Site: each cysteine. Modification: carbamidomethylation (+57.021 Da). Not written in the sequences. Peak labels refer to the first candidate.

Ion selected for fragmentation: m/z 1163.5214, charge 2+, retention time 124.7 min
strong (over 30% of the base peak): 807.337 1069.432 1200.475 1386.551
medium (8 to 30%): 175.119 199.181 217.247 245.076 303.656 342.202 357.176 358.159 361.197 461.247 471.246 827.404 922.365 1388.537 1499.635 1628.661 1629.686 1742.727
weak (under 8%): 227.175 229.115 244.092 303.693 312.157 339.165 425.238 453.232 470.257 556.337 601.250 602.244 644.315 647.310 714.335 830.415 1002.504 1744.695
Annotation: {"175.119": "y1", "461.247": "y4", "647.310": "y6", "807.337": "y7", "922.365": "y8", "1069.432": "y9", "1200.475": "y10", "1386.551": "y11", "1499.635": "y12", "1628.661": "y13", "1742.727": "y14", "227.175": "b2", "342.202": "b3", "471.246": "b4", "827.404": "b7", "453.232": "b4-H2O", "199.181": "a2", "244.092": "NE internal", "245.076": "DE internal", "339.165": "ELN-H2O internal", "357.176": "ELN internal", "358.159": "LDE internal", "470.257": "LNEI internal"}
Match: LLDELNEIWMFDCGEGTQR
Confidence: highly likely, 90%
Modifications: only the fixed ones; Theoretical neutral mass: 2325.0406 Da; Mass error: -5.3 ppm; Bond coverage: 14 of 18; Protein match: Ribonuclease Z (rnz, Q8DT90); Precursor neutral mass: 2325.028 Da

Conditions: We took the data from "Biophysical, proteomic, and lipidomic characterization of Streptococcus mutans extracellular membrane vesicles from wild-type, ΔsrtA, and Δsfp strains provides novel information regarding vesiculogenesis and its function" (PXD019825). Organism(s): Streptococcus mutans serotype C. Conditions of this sample: material: cytoplasmic membrane; medium: Terleckyj defined medium; genotype: wild type. Protein digestion was performed with trypsin. Instrument | Q Exactive HF.